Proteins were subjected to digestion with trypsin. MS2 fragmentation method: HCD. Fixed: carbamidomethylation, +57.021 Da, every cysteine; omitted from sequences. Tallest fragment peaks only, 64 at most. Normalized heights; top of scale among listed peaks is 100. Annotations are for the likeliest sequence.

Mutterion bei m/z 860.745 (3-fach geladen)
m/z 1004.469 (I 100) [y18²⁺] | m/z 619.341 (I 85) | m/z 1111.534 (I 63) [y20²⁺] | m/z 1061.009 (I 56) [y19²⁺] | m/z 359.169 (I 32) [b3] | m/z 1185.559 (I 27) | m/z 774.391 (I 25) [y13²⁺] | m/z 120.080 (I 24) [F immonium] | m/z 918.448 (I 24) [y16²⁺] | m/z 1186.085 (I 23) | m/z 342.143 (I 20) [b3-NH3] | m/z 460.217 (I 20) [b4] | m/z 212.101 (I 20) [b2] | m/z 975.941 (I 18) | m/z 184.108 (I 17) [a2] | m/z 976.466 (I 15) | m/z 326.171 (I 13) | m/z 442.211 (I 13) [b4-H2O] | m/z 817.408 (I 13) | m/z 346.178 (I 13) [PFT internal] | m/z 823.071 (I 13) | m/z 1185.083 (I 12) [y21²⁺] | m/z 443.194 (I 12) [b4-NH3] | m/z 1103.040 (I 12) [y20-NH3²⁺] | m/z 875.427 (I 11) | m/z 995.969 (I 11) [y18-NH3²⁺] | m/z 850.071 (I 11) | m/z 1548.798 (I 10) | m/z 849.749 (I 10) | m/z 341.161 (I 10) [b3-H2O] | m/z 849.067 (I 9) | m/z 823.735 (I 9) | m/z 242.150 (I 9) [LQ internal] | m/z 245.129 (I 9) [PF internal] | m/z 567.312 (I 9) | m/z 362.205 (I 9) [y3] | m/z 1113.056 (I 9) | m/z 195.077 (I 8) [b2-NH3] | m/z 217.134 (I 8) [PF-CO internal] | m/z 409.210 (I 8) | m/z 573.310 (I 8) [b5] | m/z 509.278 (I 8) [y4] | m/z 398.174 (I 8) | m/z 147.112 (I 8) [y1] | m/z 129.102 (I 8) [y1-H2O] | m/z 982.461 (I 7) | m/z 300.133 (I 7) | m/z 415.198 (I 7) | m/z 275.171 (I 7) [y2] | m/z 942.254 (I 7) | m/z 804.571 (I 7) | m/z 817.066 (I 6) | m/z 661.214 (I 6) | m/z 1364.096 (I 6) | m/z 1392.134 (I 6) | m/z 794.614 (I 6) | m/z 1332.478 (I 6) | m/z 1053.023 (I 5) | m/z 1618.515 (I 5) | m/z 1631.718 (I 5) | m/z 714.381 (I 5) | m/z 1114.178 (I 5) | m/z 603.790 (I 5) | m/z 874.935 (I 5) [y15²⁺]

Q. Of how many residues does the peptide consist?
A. 23 residues in total.

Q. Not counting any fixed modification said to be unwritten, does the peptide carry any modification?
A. Nope.

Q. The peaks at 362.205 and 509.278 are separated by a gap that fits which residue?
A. Gap 147.073: phenylalanine (F), residue mass 147.068.

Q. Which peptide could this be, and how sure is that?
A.
#1 NPFTLGDSSNPGQTERLQEFSQK | high, 99%

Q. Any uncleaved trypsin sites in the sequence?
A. The peptide has 1, after R16.